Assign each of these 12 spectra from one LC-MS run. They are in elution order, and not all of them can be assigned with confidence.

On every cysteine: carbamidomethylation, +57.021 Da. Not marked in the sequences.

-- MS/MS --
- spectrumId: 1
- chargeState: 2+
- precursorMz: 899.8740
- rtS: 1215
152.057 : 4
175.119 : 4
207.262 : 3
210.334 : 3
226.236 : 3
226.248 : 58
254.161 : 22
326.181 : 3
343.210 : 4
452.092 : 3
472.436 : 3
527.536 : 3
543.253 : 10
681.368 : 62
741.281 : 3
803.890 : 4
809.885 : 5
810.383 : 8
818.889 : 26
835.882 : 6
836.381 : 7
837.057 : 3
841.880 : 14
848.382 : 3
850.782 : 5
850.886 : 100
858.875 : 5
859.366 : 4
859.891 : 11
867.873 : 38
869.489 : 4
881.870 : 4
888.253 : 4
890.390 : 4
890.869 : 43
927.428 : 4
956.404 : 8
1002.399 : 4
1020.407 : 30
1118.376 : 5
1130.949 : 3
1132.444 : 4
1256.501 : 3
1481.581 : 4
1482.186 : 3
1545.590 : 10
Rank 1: RPSSDSM(ox)SSS(ph)PPGSPAR [medium, 70%]; alternatively RPSSDSM(ox)S(ph)SSPPGSPAR [very low, 10%]; alternatively RPSSDS(ph)M(ox)SSSPPGSPAR [very low, 10%]; alternatively anything else [very low, 10%]
Annotated peaks (top candidate): y1 at 175.119; b2 at 254.161; y3-NH3 at 326.181; y3 at 343.210; b5 at 543.253; y7 at 681.368; precursor-H3PO4 2+ at 850.886; precursor-CH4SO 2+ at 867.873; precursor-H2O 2+ at 890.869; b10-H3PO4 at 1020.407; b10 at 1118.376; y12 at 1256.501; y15 at 1545.590

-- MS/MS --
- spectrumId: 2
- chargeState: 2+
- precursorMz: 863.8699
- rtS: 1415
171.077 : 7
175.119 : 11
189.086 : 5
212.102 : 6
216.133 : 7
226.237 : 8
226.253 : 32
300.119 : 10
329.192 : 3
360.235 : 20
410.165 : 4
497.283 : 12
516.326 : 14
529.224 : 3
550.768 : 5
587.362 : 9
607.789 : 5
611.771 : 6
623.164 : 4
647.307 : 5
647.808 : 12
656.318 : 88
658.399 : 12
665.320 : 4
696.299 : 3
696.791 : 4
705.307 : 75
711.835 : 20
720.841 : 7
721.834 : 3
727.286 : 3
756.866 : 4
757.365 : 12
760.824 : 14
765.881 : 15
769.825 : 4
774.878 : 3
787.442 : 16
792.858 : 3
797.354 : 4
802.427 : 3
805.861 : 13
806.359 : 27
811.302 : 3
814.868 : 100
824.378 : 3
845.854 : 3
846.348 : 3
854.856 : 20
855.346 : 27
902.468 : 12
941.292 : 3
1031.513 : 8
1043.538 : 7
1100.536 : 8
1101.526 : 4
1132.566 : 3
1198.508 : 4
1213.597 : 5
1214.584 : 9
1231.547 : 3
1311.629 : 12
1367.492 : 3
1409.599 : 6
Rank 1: TSEPNS(ph)EDEAAGVGKR [high, 99%]
Chemical formula: C65H108N21O32P
Monoisotopic mass: 1725.7207 Da
Backbone bonds with an ion: 11 of 15
Order not shown by the fragments: T1-S2, P4-N5, G12-V13, G14-K15
Annotated peaks: b2-H2O at 171.077; y1 at 175.119; b2 at 189.086; internal PN at 212.102; b3-H2O at 300.119; y3 at 360.235; y5 at 516.326; b5 at 529.224; y11-H3PO4 2+ at 550.768; y6 at 587.362; y12-H3PO4 2+ at 607.789; y13-H3PO4 2+ at 656.318; y7 at 658.399; y13-H2O 2+ at 696.299; y13-NH3 2+ at 696.791; y13 2+ at 705.307; y14-H3PO4 2+ at 720.841; b7-H3PO4 at 727.286; y14-H2O 2+ at 760.824; y14 2+ at 769.825; y8 at 787.442; precursor-H2O 2+ at 854.856; precursor-NH3 2+ at 855.346; y9 at 902.468; y10 at 1031.513; y11-H3PO4 at 1100.536; y11 at 1198.508; y12-H3PO4 at 1214.584; y13-H3PO4 at 1311.629; b13 at 1367.492; y13 at 1409.599

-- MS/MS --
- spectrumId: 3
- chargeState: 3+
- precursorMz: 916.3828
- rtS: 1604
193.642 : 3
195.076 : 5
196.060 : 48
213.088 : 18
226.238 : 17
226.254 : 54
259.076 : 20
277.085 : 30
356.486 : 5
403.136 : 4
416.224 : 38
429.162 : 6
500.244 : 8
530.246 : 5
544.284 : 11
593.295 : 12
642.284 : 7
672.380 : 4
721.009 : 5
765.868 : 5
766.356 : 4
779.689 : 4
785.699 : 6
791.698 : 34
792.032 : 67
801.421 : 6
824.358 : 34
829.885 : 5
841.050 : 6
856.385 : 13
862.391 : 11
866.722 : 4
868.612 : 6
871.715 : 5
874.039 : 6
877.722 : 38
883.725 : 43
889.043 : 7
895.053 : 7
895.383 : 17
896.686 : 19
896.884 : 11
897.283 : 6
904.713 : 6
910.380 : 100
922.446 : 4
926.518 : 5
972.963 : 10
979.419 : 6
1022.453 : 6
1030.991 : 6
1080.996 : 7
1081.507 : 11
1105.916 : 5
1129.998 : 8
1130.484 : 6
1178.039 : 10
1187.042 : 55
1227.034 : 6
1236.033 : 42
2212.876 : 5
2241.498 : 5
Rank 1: EM(ox)PDTDTGKETQDSVS(ph)EEKQPGSR [medium, 75%]; alternatively EM(ox)PDTDTGKETQDS(ph)VSEEKQPGSR [very low, 10%]
Annotated peaks (top candidate): b2-CH4SO at 213.088; b2-H2O at 259.076; b2 at 277.085; y4 at 416.224; internal PDTD at 429.162; y9-H3PO4 2+ at 500.244; y5 at 544.284; y11-H3PO4 2+ at 593.295; y11 2+ at 642.284; y6 at 672.380; y7 at 801.421; y22 3+ at 824.358; y15-H3PO4 2+ at 829.885; precursor-H3PO4 3+ at 883.725; precursor-CH4SO 3+ at 895.053; precursor-CH4SO 3+ iso1 at 895.383; precursor-H2O 3+ at 910.380; y17-H3PO4 2+ at 922.446; y18-H3PO4 2+ at 972.963; y20-H3PO4 2+ at 1080.996; y20 2+ at 1129.998; y22-H3PO4 2+ at 1187.042; y22-H2O 2+ at 1227.034; y22 2+ at 1236.033

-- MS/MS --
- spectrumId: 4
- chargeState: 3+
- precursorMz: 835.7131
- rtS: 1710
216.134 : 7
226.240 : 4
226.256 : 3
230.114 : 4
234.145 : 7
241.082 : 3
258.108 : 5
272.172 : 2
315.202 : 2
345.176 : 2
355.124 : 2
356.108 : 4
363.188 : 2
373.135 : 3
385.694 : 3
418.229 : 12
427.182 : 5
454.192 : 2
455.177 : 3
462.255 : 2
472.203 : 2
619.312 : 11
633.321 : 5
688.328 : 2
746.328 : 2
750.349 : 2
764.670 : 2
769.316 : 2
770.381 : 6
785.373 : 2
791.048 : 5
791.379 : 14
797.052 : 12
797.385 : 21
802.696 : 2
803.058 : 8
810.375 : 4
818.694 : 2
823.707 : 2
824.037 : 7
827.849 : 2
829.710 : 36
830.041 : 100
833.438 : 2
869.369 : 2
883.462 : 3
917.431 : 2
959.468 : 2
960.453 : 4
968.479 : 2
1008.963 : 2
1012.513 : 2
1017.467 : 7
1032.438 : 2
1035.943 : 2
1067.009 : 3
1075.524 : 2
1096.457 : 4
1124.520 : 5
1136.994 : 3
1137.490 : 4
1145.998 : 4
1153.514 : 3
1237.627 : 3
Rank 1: QEDVNSNVKSS(ph)PQEIHSQPSSK [medium, 80%]; alternatively QEDVNSNVKS(ph)SPQEIHSQPSSK [very low, 20%]
Annotated peaks (top candidate): y2-H2O at 216.134; a2 at 230.114; y2 at 234.145; b2-NH3 at 241.082; b2 at 258.108; internal VKS at 315.202; b3-H2O at 355.124; b3-NH3 at 356.108; b3 at 373.135; y7 2+ at 385.694; y4 at 418.229; b4-H2O at 454.192; b4-NH3 at 455.177; b4 at 472.203; y11 2+ at 619.312; y6 at 633.321; y13 2+ at 746.328; b7-H2O at 769.316; y7 at 770.381; precursor-H3PO4 3+ at 803.058; y14 2+ at 810.375; precursor-H2O 3+ at 829.710; precursor-NH3 3+ at 830.041; b8-NH3 at 869.369; y8 at 883.462; y17 2+ at 960.453; y18-H3PO4 2+ at 968.479; y18-NH3 2+ at 1008.963; y9 at 1012.513; y18 2+ at 1017.467; b18-NH3 2+ at 1035.943; y19 2+ at 1067.009; y20-H3PO4 2+ at 1075.524; y20 2+ at 1124.520; y11 at 1237.627

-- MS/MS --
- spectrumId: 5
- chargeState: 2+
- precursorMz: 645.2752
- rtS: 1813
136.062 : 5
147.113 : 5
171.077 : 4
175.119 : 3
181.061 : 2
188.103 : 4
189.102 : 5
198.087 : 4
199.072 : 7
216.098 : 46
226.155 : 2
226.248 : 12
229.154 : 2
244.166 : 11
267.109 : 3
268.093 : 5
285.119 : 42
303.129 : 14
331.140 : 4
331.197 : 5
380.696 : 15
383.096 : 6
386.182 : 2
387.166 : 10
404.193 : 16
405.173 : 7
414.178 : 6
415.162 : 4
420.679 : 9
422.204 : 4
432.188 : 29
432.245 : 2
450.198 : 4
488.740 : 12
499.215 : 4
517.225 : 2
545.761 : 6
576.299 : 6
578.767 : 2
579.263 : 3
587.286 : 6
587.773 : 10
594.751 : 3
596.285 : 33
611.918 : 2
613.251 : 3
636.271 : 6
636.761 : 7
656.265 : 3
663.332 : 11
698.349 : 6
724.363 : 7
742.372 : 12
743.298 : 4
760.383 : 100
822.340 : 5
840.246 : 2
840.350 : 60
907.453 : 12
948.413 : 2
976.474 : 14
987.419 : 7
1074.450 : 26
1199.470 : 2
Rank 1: TNS(ph)FPSGSTSPK [very low, 35%]; alternatively TNSFPSGS(ph)TSPK [very low, 35%]; alternatively TNSFPS(ph)GSTSPK [very low, 25%]
Annotated peaks (top candidate): y1 at 147.113; a2 at 188.103; b2-H2O at 198.087; b2-NH3 at 199.072; b2 at 216.098; y2-H2O at 226.155; y2 at 244.166; b3-H3PO4 at 285.119; y3 at 331.197; y8 2+ at 380.696; b3 at 383.096; b4-H3PO4 at 432.188; y4 at 432.245; y10-H3PO4 2+ at 488.740; internal PSGSTS at 517.225; y11-H3PO4 2+ at 545.761; y6 at 576.299; y11 2+ at 594.751; precursor-H3PO4 2+ at 596.285; precursor-H2O 2+ at 636.271; precursor-NH3 2+ at 636.761; y7 at 663.332; y8-H2O at 742.372; y8 at 760.383; y9 at 907.453; b10-H3PO4 at 948.413; y10-H3PO4 at 976.474; y10 at 1074.450

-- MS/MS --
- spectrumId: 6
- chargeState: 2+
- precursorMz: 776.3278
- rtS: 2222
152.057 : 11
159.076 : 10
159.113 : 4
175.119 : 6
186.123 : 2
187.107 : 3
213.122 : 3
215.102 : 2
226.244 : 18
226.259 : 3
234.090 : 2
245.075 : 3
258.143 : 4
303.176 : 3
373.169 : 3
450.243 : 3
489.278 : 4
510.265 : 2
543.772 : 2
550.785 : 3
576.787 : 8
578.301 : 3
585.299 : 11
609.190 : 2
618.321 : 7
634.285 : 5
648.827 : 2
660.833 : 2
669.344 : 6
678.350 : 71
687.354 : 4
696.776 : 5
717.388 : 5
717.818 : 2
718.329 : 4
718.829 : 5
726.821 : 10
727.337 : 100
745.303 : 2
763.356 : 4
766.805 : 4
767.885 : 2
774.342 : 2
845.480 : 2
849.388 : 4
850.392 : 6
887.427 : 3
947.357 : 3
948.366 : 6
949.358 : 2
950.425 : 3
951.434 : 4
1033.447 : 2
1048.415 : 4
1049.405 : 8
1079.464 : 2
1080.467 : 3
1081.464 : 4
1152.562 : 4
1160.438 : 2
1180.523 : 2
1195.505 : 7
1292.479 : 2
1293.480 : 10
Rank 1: SVS(ph)S(ph)GEKVESLNR [high, 98%]
Chemical formula: C56H100N18O29P2
Monoisotopic mass: 1550.6379 Da
Backbone bonds with an ion: 6 of 12
Order not shown by the fragments: S1-V2, S3-E6, S10-N12
Annotated peaks: a2 at 159.113; y1 at 175.119; b2 at 187.107; y4 at 489.278; y10-H3PO4 2+ at 550.785; b6-H3PO4 at 609.190; y5 at 618.321; y11-H3PO4 2+ at 634.285; y6 at 717.388; precursor-H3PO4 2+ at 727.337; y7 at 845.480; y10-H2O at 1180.523

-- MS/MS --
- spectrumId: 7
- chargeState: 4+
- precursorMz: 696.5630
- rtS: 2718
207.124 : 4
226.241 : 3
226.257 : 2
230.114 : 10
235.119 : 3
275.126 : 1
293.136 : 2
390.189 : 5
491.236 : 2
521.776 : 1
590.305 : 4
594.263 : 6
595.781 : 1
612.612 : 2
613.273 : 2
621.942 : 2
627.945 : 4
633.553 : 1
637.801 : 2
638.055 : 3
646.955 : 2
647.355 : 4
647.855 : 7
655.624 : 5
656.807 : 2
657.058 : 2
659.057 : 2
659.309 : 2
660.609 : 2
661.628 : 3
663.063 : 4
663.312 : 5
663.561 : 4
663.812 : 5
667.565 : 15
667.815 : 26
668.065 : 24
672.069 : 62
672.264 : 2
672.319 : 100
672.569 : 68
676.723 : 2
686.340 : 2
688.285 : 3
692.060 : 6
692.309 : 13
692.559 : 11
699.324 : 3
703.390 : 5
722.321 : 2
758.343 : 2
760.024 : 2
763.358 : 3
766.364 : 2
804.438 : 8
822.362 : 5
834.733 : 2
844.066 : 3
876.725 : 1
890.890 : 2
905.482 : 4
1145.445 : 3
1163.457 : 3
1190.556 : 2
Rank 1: NS(ph)SKDDADRETLEAEHTTLVTPHH [low, 45%]; alternatively NSS(ph)KDDADRETLEAEHTTLVTPHH [very low, 30%]; alternatively NSSKDDADRET(ph)LEAEHTTLVTPHH [very low, 20%]
Annotated peaks (top candidate): y2-H2O at 275.126; y2 at 293.136; y3 at 390.189; y4 at 491.236; y9 2+ at 521.776; y5 at 590.305; b17 3+ at 660.609; precursor-H3PO4 4+ at 672.069; precursor-H3PO4 4+ iso1 at 672.319; precursor-H3PO4 4+ iso2 at 672.569; y12 2+ at 686.340; precursor-H2O 4+ at 692.060; precursor-NH3 4+ at 692.309; precursor-NH3 4+ iso1 at 692.559; y6 at 703.390; b13-H3PO4 2+ at 722.321; y7 at 804.438; b15-H3PO4 2+ at 822.362; y22 3+ at 834.733; b23 3+ at 876.725; b16-H3PO4 2+ at 890.890; y8 at 905.482

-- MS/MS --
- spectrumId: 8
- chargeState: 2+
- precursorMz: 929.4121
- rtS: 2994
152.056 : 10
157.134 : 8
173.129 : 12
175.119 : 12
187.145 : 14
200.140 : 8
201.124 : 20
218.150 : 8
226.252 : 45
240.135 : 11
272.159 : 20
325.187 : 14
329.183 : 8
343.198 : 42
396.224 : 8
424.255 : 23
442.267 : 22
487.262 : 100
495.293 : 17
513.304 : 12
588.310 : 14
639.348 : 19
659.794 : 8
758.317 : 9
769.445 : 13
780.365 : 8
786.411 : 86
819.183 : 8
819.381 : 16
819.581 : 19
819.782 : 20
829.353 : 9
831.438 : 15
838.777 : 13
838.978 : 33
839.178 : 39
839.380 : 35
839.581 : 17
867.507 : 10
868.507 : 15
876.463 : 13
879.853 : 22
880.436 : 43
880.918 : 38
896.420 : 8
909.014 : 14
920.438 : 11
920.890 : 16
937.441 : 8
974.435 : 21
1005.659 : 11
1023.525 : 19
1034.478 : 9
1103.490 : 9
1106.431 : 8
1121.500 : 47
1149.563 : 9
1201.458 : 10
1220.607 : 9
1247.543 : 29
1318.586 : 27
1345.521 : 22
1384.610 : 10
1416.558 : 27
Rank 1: TVAAVAGS(ph)PGT(ph)PTTPGSAR [high, 99%]
Chemical formula: C71H122N22O32P2
Monoisotopic mass: 1856.8071 Da
Backbone bonds with an ion: 10 of 18
Order not shown by the fragments: T1-V2, G7-S8, P9-T11, P12-T13, P15-A18
Annotated peaks: a2 at 173.129; y1 at 175.119; b2 at 201.124; b3 at 272.159; b4-H2O at 325.187; b4 at 343.198; b5-H2O at 424.255; b5 at 442.267; y5 at 487.262; b6-H2O at 495.293; b6 at 513.304; y6 at 588.310; b8-H3PO4 at 639.348; y14-H3PO4 2+ at 659.794; y15 2+ at 758.317; y17-H3PO4 2+ at 780.365; y8 at 786.411; y17 2+ at 829.353; precursor-NH3 2+ at 920.890; b11-H3PO4 at 974.435; y11-H3PO4 at 1023.525; y11-H2O at 1103.490; y11 at 1121.500; y13-H3PO4 at 1247.543; y14-H3PO4 at 1318.586; y13 at 1345.521; y14 at 1416.558

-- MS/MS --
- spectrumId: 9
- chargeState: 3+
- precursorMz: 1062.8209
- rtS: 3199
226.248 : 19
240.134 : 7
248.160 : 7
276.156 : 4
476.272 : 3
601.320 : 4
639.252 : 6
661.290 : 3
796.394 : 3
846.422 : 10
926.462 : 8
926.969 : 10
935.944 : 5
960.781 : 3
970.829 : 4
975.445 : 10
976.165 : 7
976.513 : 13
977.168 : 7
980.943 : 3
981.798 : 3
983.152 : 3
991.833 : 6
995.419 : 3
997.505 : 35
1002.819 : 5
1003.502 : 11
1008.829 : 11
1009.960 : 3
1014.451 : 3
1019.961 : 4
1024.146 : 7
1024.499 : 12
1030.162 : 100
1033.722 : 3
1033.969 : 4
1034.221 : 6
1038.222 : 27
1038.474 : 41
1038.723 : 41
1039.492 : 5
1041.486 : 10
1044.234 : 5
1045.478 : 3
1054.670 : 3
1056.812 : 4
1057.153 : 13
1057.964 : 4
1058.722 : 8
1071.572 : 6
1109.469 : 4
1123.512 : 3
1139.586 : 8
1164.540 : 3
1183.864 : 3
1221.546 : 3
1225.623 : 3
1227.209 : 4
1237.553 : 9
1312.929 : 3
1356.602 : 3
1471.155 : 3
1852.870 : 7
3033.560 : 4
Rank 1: S(ph)RLSDEVQNKPPEQVT(ph)M(ox)PKPGTDVETK [medium, 80%]; alternatively SRLS(ph)DEVQNKPPEQVT(ph)M(ox)PKPGTDVETK [very low, 10%]
Annotated peaks (top candidate): y2 at 248.160; y4 at 476.272; b5 at 639.252; y8 at 846.422; y17-H3PO4 2+ at 926.462; y17-H3PO4 2+ iso1 at 926.969; b16-H3PO4 2+ at 935.944; y17 2+ at 975.445; b8 at 995.419; precursor-H3PO4 3+ at 1030.162; y18 2+ at 1039.492; precursor-CH4SO 3+ at 1041.486; precursor-H2O 3+ at 1056.812; precursor-NH3 3+ at 1057.153; b18-H3PO4 2+ at 1057.964; y10 at 1071.572; b9 at 1109.469; b10-H3PO4 at 1139.586; y22-H3PO4 2+ at 1225.623; b10 at 1237.553; y16 at 1852.870

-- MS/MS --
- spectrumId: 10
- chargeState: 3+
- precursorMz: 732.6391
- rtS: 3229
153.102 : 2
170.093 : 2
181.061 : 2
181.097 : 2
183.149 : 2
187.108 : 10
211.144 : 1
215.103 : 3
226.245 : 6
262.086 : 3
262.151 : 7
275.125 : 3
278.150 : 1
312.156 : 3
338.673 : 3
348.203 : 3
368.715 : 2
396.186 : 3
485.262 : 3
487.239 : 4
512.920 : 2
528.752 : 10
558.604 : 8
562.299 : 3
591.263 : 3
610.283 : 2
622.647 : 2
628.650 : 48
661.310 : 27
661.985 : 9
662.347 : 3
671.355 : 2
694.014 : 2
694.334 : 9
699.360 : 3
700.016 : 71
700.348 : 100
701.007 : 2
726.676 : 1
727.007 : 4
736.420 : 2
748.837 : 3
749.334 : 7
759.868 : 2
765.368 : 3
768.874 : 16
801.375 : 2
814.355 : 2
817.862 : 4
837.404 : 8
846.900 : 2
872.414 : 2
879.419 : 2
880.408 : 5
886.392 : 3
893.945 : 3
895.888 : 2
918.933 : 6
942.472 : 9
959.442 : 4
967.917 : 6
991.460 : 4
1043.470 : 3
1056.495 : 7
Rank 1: NM(ox)GSYMSSSQGFS(ph)PPRNPR [medium, 80%]; alternatively anything else [very low, 20%]
Annotated peaks: b2 at 262.086; y6 2+ at 368.715; y6 at 736.420; y13 2+ at 748.837; y14-H3PO4 2+ at 765.368; y14 2+ at 814.355; y15-H3PO4 2+ at 846.900; y7-NH3 at 886.392; y15 2+ at 895.888; y17-H3PO4 2+ at 918.933; y17 2+ at 967.917

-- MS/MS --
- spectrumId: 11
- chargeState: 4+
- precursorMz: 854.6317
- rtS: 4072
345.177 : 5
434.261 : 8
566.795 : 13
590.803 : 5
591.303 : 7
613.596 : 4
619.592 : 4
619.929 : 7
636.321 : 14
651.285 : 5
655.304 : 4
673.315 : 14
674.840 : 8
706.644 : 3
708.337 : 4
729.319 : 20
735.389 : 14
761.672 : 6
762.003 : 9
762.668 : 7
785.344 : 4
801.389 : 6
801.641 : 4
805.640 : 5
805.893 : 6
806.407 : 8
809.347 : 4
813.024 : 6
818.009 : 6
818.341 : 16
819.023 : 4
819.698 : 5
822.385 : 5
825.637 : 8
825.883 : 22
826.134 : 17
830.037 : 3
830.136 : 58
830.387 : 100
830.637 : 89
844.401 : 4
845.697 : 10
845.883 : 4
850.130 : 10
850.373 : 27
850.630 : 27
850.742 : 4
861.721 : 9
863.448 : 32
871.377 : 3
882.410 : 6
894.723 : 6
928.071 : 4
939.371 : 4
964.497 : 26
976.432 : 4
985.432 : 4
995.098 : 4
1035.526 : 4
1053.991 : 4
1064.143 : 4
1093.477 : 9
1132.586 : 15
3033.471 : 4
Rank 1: KTDGSTT(ph)PAYAHGQHHSIFS(ph)PATGAVSDSSLK [low, 40%]; alternatively KTDGS(ph)TTPAYAHGQHHSIFS(ph)PATGAVSDSSLK [very low, 25%]; alternatively KTDGST(ph)TPAYAHGQHHSIFS(ph)PATGAVSDSSLK [very low, 15%]; alternatively anything else [very low, 20%]
Annotated peaks (top candidate): b3 at 345.177; y4 at 434.261; y12 2+ at 566.795; b17 3+ at 619.592; b17 3+ iso1 at 619.929; y6 at 636.321; b7-H3PO4 at 673.315; y14-H3PO4 2+ at 674.840; y7 at 735.389; b22 3+ at 818.009; b22 3+ iso1 at 818.341; precursor-H3PO4 4+ at 830.136; precursor-H3PO4 4+ iso1 at 830.387; precursor-H3PO4 4+ iso2 at 830.637; precursor-H2O 4+ at 850.130; precursor-NH3 4+ at 850.373; precursor-NH3 4+ iso1 at 850.630; y9 at 863.448; y25 3+ at 882.410; y10 at 964.497; y27 3+ at 976.432; b18 2+ at 985.432; y11 at 1035.526; b20-H3PO4 2+ at 1093.477; y12 at 1132.586

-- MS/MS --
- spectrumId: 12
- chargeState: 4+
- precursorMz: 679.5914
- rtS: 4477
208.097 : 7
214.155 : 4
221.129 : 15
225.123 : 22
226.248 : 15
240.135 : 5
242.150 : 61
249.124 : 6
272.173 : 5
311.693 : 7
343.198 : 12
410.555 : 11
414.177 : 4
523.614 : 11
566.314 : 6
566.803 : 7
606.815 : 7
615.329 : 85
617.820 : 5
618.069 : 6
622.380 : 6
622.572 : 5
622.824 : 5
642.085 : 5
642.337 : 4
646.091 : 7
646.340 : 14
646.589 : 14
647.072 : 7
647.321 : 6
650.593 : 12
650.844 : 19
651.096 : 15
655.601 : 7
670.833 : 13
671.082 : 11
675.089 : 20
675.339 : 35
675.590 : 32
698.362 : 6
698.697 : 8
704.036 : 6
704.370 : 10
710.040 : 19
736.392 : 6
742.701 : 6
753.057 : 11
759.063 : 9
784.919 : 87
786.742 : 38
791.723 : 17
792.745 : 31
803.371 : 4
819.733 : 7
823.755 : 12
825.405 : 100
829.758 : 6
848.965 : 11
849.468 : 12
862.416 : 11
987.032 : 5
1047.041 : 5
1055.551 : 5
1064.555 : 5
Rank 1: LQTFS(ph)SFQKPLEPPNNNAPPRPR [low, 50%]; alternatively LQTFSS(ph)FQKPLEPPNNNAPPRPR [low, 50%]
Annotated peaks (top candidate): a2 at 214.155; internal TF-CO at 221.129; b2-NH3 at 225.123; b2 at 242.150; internal TF at 249.124; y2 at 272.173; y5 2+ at 311.693; b3 at 343.198; y11 3+ at 410.555; y14 3+ at 523.614; y15 3+ at 566.314; y10 2+ at 566.803; y11-NH3 2+ at 606.815; y11 2+ at 615.329; y5 at 622.380; precursor-H2O 4+ at 675.089; precursor-NH3 4+ at 675.339; precursor-NH3 4+ iso1 at 675.590; y13 2+ at 736.392; y19 3+ at 742.701; y14 2+ at 784.919; y20 3+ at 791.723; y21 3+ at 825.405; y15 2+ at 848.965; y15 2+ iso1 at 849.468; y19-H3PO4 2+ at 1064.555

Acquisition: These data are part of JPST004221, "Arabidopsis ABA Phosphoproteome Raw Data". This sample is of Arabidopsis thaliana origin. Experimental condition: strain: Col-0; genotype: wild type; material: shoot; treatment: abscisic acid (ABA); dose: 50 µM; time: 90 min; extract: phosphopeptide enrichment (HAMMOC). Enzyme: trypsin. The peptide ions were fragmented by HCD; the mass spectrometer was Q Exactive.